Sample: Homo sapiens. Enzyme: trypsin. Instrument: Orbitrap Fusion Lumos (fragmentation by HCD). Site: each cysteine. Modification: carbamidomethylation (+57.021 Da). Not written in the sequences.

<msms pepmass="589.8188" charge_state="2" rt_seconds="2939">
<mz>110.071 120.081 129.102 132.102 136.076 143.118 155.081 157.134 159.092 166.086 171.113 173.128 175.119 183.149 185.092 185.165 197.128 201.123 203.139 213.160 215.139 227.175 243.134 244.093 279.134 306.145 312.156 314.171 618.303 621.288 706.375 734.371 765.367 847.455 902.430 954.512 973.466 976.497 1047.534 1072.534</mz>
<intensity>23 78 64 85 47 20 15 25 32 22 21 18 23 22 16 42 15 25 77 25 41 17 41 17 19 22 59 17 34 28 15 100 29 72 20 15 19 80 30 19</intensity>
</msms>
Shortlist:
1) KFESEILEAI (0.99)
Mods: none | Elemental formula: C54H87N11O18 | Monoisotopic mass: 1177.6231 Da | Matched intensity: 49% | Cleavages seen: 5 of 9 | Organism: Homo sapiens
Labelled peaks: b_6 at 734.371, y_1 at 132.102, b_8 at 976.497, immonium F at 120.081, y_2 at 203.139, b_7 at 847.455, internal EI-CO at 215.139, internal EI at 243.134, b_9 at 1047.534, b_5 at 621.288, internal IL at 227.175, y_3-H2O at 314.171, a_6 at 706.375